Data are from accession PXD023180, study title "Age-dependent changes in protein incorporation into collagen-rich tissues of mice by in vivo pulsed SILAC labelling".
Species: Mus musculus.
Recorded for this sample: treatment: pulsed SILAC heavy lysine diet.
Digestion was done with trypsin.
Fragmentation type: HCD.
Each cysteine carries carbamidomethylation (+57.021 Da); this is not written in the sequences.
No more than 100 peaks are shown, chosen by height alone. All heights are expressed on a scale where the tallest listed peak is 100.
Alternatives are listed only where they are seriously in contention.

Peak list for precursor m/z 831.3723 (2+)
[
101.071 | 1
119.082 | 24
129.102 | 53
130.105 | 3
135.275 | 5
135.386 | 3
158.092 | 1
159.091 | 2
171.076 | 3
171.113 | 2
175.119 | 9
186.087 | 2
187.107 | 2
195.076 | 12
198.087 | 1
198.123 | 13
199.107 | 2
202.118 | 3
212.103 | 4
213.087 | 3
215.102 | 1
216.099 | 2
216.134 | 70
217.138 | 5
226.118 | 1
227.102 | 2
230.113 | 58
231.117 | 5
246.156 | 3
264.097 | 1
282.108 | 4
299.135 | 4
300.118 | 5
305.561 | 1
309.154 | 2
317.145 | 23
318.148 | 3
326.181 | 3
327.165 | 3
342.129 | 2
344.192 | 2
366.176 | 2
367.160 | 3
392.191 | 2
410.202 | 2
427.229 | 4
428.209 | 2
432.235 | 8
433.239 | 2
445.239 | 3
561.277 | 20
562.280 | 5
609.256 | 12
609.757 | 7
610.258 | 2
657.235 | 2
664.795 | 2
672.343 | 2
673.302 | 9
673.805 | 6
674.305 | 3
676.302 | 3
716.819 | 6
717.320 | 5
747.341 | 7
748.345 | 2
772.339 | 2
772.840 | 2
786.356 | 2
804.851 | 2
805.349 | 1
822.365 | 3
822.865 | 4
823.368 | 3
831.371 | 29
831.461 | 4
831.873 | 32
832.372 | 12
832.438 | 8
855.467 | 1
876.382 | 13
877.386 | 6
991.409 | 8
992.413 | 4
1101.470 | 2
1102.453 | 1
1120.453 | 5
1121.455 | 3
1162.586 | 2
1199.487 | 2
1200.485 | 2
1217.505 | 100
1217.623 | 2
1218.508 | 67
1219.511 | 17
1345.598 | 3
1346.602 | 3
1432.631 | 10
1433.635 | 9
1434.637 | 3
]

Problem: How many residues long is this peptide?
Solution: Residue count: 14.

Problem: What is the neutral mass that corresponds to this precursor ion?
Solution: 1660.730 Da = 2 × (m/z − 1.00728).

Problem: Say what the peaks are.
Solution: 101.071 -> imm. Q | 158.092 -> y1-NH3 | 159.091 -> imm. W | 175.119 -> y1 | 198.087 -> internal QS-H2O | 198.123 -> internal SK-H2O | 199.107 -> internal PE-CO | 202.118 -> a2 | 212.103 -> b2-H2O | 213.087 -> b2-NH3 | 216.099 -> internal QS | 216.134 -> internal SK | 217.138 -> internal SK isotope | 227.102 -> internal PE | 230.113 -> b2 | 231.117 -> b2 isotope | 246.156 -> y2 | 299.135 -> b3-H2O | 300.118 -> b3-NH3 | 317.145 -> b3 | 318.148 -> b3 isotope | 326.181 -> internal QSK-H2O | 342.129 -> internal PED | 344.192 -> internal QSK | 427.229 -> b4-H2O | 428.209 -> b4-NH3 | 432.235 -> y3 | 433.239 -> y3 isotope | 445.239 -> b4 | 561.277 -> y4 | 562.280 -> y4 isotope | 609.256 -> y10++ | 609.757 -> y10++ isotope | 610.258 -> y10++ 2nd isotope | 657.235 -> internal PEDEAD | 664.795 -> y11-NH3++ | 673.302 -> y11++ | 673.805 -> y11++ isotope | 674.305 -> y11++ 2nd isotope | 676.302 -> y5 | 716.819 -> y12++ | 717.320 -> y12++ isotope | 747.341 -> y6 | 748.345 -> y6 isotope | 772.339 -> y13-NH3++ | 772.840 -> y13-NH3++ isotope | 786.356 -> b7 | 822.365 -> precursor-H2O++ | 822.865 -> precursor-H2O++ isotope | 823.368 -> precursor-H2O++ 2nd isotope | 831.371 -> precursor++ | 831.873 -> precursor++ isotope | 832.372 -> precursor++ 2nd isotope | 876.382 -> y7 | 877.386 -> y7 isotope | 991.409 -> y8 | 992.413 -> y8 isotope | 1101.470 -> b10 | 1120.453 -> y9 | 1121.455 -> y9 isotope | 1199.487 -> y10-H2O | 1200.485 -> y10-NH3 | 1217.505 -> y10 | 1218.508 -> y10 isotope | 1219.511 -> y10 2nd isotope | 1345.598 -> y11 | 1346.602 -> y11 isotope | 1432.631 -> y12 | 1433.635 -> y12 isotope | 1434.637 -> y12 2nd isotope

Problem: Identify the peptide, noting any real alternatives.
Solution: TQSKPEDEADEWAR
Confidence: 99%

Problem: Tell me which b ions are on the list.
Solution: b2, b3, b4, b7 and b10.

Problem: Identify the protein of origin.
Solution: LIM domain-binding protein 3 (Ldb3, Q9JKS4), residues 249 to 262.